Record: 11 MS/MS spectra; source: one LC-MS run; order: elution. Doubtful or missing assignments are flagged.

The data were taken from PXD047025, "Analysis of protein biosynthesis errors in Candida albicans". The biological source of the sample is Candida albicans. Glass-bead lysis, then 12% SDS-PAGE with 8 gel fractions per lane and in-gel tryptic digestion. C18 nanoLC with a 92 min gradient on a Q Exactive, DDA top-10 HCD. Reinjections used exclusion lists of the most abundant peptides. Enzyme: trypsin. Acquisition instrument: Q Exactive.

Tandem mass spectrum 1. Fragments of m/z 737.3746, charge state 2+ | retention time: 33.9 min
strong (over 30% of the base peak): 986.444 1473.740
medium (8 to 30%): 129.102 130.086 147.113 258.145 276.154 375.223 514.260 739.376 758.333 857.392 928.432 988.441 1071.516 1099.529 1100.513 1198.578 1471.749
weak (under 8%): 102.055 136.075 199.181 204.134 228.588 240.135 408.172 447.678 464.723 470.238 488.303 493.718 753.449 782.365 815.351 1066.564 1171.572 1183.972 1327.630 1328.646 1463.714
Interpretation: RLEDEDVELVEK [almost certain]
Bond coverage: 7 of 11
Marked peaks: 102.055: imm(E); 129.102: y1-18; 130.086: y1-17; 147.113: y1; 258.145: y2-18; 276.154: y2; 375.223: y3; 488.303: y4; 493.718: b8^2+; 514.260: b4; 758.333: b6; 857.392: b7; 986.444: b8; 1099.529: b9; 1198.578: b10; 1327.630: b11; 1473.740: precursor

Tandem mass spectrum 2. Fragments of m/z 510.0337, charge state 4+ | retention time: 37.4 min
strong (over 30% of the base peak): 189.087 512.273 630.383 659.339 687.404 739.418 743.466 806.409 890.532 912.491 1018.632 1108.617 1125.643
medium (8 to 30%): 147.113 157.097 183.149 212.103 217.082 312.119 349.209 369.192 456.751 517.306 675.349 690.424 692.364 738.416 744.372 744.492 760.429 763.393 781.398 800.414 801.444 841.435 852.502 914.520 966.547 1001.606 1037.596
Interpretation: HKFTTSPIPNLNPDSLKK [highly likely]
Bond coverage: 5 of 17
Marked peaks: 147.113: y1; 456.751: b8^2+; 687.404: y6; 781.398: b7-18; 801.444: y7; 912.491: b8; 914.520: y8; 1108.617: y10-17; 1125.643: y10

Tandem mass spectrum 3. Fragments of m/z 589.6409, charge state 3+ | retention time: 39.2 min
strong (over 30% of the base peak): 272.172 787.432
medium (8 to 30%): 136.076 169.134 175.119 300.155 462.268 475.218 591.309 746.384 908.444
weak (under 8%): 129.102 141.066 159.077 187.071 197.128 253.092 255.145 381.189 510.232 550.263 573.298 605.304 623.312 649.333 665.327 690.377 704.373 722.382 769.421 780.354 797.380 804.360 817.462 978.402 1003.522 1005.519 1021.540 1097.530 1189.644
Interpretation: ADLVEHDKLPVYDPR [almost certain]
Bond coverage: 10 of 14
Marked peaks: 136.076: imm(Y); 159.077: a2; 169.134: internal-PV-28; 175.119: y1; 187.071: b2; 197.128: internal-PV; 253.092: internal-HD; 255.145: y2-17; 272.172: y2; 300.155: b3; 381.189: internal-HDK; 475.218: internal-PVYD; 510.232: internal-EHDK; 550.263: y4; 649.333: y5; 665.327: b6; 746.384: y6; 780.354: b7; 908.444: b8; 1003.522: b9-18; 1021.540: b9

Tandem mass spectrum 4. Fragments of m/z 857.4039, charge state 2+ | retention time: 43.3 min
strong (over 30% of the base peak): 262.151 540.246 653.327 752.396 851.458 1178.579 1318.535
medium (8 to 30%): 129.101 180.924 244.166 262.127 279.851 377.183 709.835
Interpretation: LTQEEM[Oxidation]DVVIYDSR [highly likely]
Bond coverage: 6 of 13
Marked peaks: 262.151: y2; 377.183: y3; 540.246: y4; 653.327: y5; 752.396: y6; 851.458: y7; 1178.579: y10-64

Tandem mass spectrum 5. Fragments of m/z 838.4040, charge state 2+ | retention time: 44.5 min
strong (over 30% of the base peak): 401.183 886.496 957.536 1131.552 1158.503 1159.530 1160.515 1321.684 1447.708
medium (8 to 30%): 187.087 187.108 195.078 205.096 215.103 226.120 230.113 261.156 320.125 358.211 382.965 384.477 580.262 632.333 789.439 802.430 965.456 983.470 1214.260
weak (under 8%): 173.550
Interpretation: TQDTVDDVGIGAEDIK [highly likely]
Bond coverage: 4 of 15
Marked peaks: 230.113: b2; 632.333: y6; 802.430: y8; 1131.552: y11

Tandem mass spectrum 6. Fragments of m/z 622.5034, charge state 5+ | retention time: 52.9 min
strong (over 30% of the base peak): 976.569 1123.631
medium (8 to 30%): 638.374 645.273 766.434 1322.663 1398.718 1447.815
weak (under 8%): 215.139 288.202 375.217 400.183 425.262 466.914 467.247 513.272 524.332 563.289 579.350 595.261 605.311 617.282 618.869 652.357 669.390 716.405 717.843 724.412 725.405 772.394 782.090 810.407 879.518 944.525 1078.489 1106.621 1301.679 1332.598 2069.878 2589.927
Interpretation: KAAEYVFRENNEDSGPDEIDLHGLYVK [highly likely]
Bond coverage: 7 of 26
Marked peaks: 466.914: y12^3+; 563.289: b5; 579.350: y5; 716.405: y6; 717.843: b12-17^2+; 944.525: y8; 1301.679: y11; 1322.663: b11; 1398.718: y12

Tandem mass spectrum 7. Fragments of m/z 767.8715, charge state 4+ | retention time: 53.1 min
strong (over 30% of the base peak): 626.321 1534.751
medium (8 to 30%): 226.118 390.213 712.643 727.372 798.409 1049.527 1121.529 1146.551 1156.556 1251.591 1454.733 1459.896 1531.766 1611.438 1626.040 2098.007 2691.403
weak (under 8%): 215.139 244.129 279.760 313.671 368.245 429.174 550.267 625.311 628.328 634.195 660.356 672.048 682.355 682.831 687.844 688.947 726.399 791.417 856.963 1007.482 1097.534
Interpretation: DNQAAGSITLYDVEHGENVGSLATPSHSAK [about even]
Marked peaks: 226.118: internal-VGS-18; 244.129: internal-VGS; 313.671: y6^2+; 429.174: b4; 626.321: y6; 727.372: y7; 798.409: y8; 1097.534: y21-17^2+; 1156.556: y22^2+; 1454.733: y15; 2098.007: y20

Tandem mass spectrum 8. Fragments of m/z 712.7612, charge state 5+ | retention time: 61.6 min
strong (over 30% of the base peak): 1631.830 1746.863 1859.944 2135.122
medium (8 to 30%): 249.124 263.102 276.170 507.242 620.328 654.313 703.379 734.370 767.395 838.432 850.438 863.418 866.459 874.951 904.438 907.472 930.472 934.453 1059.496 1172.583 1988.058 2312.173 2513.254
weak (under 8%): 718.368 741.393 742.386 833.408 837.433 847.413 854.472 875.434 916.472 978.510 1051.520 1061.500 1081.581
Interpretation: NSANLDKIVNAVGSKADKESENLDLAENLSEGSK [about even]
Marked peaks: 507.242: y5; 620.328: y6; 734.370: y7; 838.432: b24^3+; 863.418: y8; 934.453: y9; 2513.254: b24
Probable co-eluting peptide: KNNVAVDIINFGEEGVNTAK (3+), giving 741.393: b7; 847.413: y8; 854.472: b8; 904.438: y9

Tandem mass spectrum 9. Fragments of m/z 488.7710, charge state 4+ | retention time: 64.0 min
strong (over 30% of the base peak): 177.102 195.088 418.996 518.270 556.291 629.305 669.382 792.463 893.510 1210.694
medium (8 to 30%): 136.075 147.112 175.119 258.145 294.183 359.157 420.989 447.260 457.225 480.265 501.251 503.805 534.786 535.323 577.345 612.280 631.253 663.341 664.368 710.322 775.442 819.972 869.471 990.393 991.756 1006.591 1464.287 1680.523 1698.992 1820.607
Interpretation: KWEGQIGFITKEFLQK [almost certain]
Bond coverage: 10 of 15
Marked peaks: 147.112: y1; 258.145: y2-17; 447.260: y7^2+; 501.251: b4; 503.805: y8^2+; 535.323: y4; 577.345: y9^2+; 612.280: b5-17; 629.305: b5; 664.368: y5; 775.442: y6-17; 792.463: y6; 893.510: y7; 1006.591: y8; 1210.694: y10

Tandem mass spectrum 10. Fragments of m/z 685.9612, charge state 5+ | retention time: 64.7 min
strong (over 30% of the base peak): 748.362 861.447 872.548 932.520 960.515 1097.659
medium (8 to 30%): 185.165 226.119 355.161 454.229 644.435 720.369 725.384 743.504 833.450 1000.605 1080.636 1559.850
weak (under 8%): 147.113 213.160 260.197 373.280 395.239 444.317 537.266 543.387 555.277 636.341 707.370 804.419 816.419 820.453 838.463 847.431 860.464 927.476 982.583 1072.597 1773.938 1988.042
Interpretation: VLADGIQKAQDAVEDVDVSAESIKKGAEAVNQK [about even]
Marked peaks: 147.113: y1; 185.165: a2; 213.160: b2; 816.419: y8; 1072.597: y10; 1559.850: y15; 1773.938: y17; 1988.042: y19
Probable co-eluting peptide: YIREGEIVPQEVTVALLK (3+), giving 260.197: y2; 373.280: y3; 444.317: y4; 543.387: y5; 644.435: y6; 743.504: y7; 748.362: b6; 861.447: b7; 872.548: y8; 960.515: b8; 1000.605: y9; 1097.659: y10

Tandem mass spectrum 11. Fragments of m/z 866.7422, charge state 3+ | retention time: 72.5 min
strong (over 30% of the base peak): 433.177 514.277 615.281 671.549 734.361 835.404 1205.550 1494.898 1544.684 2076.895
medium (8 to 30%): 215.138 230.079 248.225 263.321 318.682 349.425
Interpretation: NDPPFTSFQLATIDSETGYPQNR [about even]
Marked peaks: 230.079: b2; 514.277: y4; 734.361: y6; 835.404: y7